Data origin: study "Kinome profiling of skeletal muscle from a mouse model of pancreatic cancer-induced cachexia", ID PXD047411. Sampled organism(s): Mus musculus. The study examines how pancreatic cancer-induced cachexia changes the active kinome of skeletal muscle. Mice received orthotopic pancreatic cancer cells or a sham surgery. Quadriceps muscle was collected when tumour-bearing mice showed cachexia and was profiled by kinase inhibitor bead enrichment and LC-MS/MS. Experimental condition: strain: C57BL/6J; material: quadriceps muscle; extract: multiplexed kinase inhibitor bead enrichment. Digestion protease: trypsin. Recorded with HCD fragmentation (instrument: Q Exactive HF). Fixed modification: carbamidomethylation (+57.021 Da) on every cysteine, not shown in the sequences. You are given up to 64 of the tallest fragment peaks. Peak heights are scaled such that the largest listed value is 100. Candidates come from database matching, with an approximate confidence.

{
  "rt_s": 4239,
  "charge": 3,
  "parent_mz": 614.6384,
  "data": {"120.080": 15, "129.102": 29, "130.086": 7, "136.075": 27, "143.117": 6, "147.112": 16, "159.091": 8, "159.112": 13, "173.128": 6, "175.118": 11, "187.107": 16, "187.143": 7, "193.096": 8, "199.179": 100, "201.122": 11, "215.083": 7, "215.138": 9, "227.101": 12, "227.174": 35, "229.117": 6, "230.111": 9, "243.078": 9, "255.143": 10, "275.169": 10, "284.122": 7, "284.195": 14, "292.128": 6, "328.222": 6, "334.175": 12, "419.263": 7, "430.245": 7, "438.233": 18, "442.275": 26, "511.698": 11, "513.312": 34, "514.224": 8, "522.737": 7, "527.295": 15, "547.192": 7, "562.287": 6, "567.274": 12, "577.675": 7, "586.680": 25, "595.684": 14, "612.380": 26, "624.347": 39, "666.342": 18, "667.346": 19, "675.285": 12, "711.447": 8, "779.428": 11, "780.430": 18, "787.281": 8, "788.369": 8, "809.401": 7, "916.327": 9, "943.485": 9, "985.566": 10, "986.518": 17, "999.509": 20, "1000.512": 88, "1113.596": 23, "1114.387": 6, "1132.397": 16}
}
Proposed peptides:
- TQTTTMATGPEVPPPWK (90%)
Modified residues: none
Precursor error: -5.2 ppm
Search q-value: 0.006
Source protein: Titin (Ttn, A2ASS6)
Observed mass: 1840.893 Da
Residues whose order the peaks leave open: T1-Q2, T3-V12, P15-W16
Annotation:
mz,ion
129.102,y(1)-H2O
130.086,y(1)-NH3
147.112,y(1)
159.091,W immonium
230.111,b(2)
430.245,y(3)
527.295,y(4)
624.347,y(5)
Looks chimeric with: ILGYIVEYQK [z=2] - b(2) 227.174, y(2) 275.169, b(3) 284.195, y(3) 438.233, y(4) 567.274, y(5) 666.342, y(6) 779.428, y(8) 999.509